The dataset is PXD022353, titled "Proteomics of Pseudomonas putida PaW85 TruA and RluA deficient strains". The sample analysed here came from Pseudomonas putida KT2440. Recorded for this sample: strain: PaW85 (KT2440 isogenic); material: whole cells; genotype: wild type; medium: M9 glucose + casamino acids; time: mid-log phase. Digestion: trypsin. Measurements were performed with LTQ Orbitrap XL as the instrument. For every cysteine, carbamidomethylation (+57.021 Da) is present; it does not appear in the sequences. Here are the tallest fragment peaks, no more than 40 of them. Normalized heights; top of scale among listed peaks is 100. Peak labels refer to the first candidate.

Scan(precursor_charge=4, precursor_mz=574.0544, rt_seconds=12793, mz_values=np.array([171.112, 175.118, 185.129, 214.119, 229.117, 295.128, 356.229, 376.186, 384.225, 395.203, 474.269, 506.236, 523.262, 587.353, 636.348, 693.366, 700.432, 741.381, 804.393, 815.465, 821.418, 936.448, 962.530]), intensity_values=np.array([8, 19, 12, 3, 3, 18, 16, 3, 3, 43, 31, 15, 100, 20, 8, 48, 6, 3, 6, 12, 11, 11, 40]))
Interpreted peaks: b2 (171.11), y1 (175.12), int GGV (214.12), int VE (229.12), a5 (356.23), int FLD (376.19), b5 (384.23), y3 (395.20), y4-NH3 (506.24), y4 (523.26), y5 (636.35), y6 (693.37), y7-NH3 (804.39), y7 (821.42), y8 (936.45)
Peptide candidates:
- GLGGVVGNKVESFLDQGIQGYR: 0.90
Modified residues: none; Theoretical neutral mass: 2292.1862 Da; Share of listed intensity explained: 68%; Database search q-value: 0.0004; Species: Pseudomonas putida; Order taken from the database: G1-L2, G3-V5, V6-L14, G20-Y21